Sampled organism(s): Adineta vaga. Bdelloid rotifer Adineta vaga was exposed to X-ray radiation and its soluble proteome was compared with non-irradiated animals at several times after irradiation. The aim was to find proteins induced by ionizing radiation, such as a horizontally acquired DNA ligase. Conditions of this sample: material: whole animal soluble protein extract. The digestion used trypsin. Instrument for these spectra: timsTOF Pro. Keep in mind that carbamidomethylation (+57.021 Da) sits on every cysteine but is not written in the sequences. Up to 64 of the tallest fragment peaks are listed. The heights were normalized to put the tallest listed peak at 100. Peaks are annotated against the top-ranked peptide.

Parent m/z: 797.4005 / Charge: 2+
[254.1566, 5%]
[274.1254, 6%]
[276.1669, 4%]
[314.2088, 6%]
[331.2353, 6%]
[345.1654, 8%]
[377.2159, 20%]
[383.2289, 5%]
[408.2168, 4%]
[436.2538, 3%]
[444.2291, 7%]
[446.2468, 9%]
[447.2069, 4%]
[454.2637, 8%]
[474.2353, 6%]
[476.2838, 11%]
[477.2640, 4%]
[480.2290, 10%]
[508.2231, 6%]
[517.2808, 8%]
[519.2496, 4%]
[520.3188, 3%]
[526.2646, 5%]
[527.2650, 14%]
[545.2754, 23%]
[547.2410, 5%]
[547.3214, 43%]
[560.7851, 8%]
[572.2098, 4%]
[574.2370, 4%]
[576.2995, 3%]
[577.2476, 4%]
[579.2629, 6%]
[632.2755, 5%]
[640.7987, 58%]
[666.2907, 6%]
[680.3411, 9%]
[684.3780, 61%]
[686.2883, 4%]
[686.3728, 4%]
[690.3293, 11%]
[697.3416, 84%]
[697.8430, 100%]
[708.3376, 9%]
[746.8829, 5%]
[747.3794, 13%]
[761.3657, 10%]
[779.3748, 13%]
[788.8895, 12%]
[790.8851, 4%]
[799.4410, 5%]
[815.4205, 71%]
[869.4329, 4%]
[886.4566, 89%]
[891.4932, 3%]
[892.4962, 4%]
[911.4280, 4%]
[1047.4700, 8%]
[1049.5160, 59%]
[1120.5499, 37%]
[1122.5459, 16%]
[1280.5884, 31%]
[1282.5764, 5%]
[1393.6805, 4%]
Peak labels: y(2) at 276.1669; b(3) at 314.2088; y(3) at 377.2159; y(7)++ at 408.2168; int VLCA at 444.2291; a(4) at 446.2468; b(4) at 474.2353; y(4) at 476.2838; int LCAY at 508.2231; a(5) at 517.2808; b(5)-H2O at 527.2650; b(5) at 545.2754; y(5) at 547.3214; y(10)++ at 560.7851; y(11)-NH3++ at 632.2755; y(11)++ at 640.7987; a(6) at 680.3411; y(6) at 684.3780; b(6)-H2O at 690.3293; y(12)++ at 697.3416; y(12)++ M+1 at 697.8430; b(6) at 708.3376; y(13)++ at 746.8829; b(7)-H2O at 761.3657; b(7) at 779.3748; prec-NH3++ at 788.8895; y(7) at 815.4205; y(8)-NH3 at 869.4329; y(8) at 886.4566; b(9) at 1047.4700; y(9) at 1049.5160; y(10) at 1120.5499; y(11) at 1280.5884; y(12) at 1393.6805
Rank 1: TVLCAYAMHAVTTR [high, 99%]
Monoisotopic mass: 1592.7803 Da | Matched intensity: 84% | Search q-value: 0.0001 | Order not shown by the fragments: T13-R14